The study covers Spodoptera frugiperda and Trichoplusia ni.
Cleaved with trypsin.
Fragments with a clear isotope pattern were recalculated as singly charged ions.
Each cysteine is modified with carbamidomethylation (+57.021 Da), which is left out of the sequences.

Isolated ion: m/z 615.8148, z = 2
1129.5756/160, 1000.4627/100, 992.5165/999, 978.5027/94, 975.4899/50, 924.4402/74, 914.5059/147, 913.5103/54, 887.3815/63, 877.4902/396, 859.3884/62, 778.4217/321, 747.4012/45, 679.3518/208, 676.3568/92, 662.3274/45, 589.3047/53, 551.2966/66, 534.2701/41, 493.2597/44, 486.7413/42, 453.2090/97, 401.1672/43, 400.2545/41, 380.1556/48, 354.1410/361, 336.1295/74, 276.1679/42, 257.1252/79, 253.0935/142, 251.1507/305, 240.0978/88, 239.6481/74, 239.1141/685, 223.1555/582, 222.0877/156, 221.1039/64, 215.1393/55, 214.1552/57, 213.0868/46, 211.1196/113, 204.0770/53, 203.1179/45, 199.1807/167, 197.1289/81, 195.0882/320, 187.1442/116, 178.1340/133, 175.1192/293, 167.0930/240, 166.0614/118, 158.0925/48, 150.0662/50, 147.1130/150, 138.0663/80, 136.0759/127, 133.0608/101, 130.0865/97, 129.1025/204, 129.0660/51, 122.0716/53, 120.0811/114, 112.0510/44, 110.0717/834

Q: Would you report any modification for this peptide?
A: None.

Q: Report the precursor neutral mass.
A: Result 1229.615 Da; calc: (m/z − 1.00728) × 2.

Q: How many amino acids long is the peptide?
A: 10 amino acid residues.

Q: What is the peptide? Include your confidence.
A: {"THDVVQQFTR": "99%"}

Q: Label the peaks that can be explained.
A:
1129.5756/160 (y9), 1000.4627/100 (none), 992.5165/999 (y8), 978.5027/94 (none), 975.4899/50 (y8-NH3), 924.4402/74 (none), 914.5059/147 (none), 913.5103/54 (none), 887.3815/63 (none), 877.4902/396 (y7), 859.3884/62 (none), 778.4217/321 (y6), 747.4012/45 (none), 679.3518/208 (y5), 676.3568/92 (none), 662.3274/45 (b6-H2O), 589.3047/53 (none), 551.2966/66 (y4), 534.2701/41 (b5-H2O), 493.2597/44 (none), 486.7413/42 (none), 453.2090/97 (b4), 401.1672/43 (none), 400.2545/41 (none), 380.1556/48 (none), 354.1410/361 (b3), 336.1295/74 (b3-H2O), 276.1679/42 (y2), 257.1252/79 (QQ internal), 253.0935/142 (HD internal), 251.1507/305 (none), 240.0978/88 (none), 239.6481/74 (none), 239.1141/685 (b2), 223.1555/582 (none), 222.0877/156 (none), 221.1039/64 (b2-H2O), 215.1393/55 (none), 214.1552/57 (none), 213.0868/46 (none), 211.1196/113 (a2), 204.0770/53 (none), 203.1179/45 (none), 199.1807/167 (none), 197.1289/81 (none), 195.0882/320 (none), 187.1442/116 (none), 178.1340/133 (none), 175.1192/293 (y1), 167.0930/240 (none), 166.0614/118 (none), 158.0925/48 (y1-NH3), 150.0662/50 (none), 147.1130/150 (none), 138.0663/80 (none), 136.0759/127 (none), 133.0608/101 (none), 130.0865/97 (none), 129.1025/204 (none), 129.0660/51 (none), 122.0716/53 (none), 120.0811/114 (immonium F), 112.0510/44 (none), 110.0717/834 (immonium H)

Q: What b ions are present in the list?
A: b2, b3 and b4.

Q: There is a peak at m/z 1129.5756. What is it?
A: The annotation at m/z 1129.5756 is y9, which stands for the last 9 residues (HDVVQQFTR), charge 1+.

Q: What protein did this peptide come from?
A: Spondin-1 (SFRICE_008194, A0A2H1WUG2, Spodoptera frugiperda), residues 83 to 92; it is shared, with other genes numbering 1.